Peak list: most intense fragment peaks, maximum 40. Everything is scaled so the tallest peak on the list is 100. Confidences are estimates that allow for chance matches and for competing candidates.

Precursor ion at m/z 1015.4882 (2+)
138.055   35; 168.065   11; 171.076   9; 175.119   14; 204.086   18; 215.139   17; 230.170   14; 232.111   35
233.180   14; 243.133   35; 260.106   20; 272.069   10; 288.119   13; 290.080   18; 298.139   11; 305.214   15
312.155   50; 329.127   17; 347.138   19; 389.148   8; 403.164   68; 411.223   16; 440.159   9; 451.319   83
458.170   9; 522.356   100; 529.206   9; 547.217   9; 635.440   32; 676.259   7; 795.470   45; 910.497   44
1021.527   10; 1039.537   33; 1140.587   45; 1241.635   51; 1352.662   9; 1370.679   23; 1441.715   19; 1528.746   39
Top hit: IEC(cam)VSAETTEDC(cam)IAK(tmtpro) - 99%
Modified residues: carbamidomethylation on C3, carbamidomethylation on C12 and a TMTpro tag on K15
Elemental formula: C77[13C]7H141N19[15N]2O32S2
Calculated mass: 2028.9668 Da
Precursor error: -2.5 ppm
Share of listed intensity explained: 77%
Bonds covered: 13 of 14
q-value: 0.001
Protein: Serotransferrin (TF, P02787)
Precursor neutral mass: 2028.962 Da
Order not fixed by the main ion series: I1-E2
Ion assignments: a2+ (215.139); internal C(cam)V-CO (232.111); b2+ (243.133); internal C(cam)V (260.106); internal EC(cam)-H2O (272.069); internal SAE (288.119); internal EC(cam) (290.080); tag ion (305.214); internal C(cam)VS-H2O (329.127); internal C(cam)VS (347.138); internal EC(cam)V (389.148); b3+ (403.164); y1+ (451.319); y2+ (522.356); y3+ (635.440); y4+ (795.470); y5+ (910.497); y6-H2O+ (1021.527); y6+ (1039.537); y7+ (1140.587); y8+ (1241.635); y9-H2O+ (1352.662); y9+ (1370.679); y10+ (1441.715); y11+ (1528.746)

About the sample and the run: The sample originates from Homo sapiens. The proteins had been digested by trypsin. Tandem mass spectra were obtained on Orbitrap Exploris 480 by means of HCD fragmentation.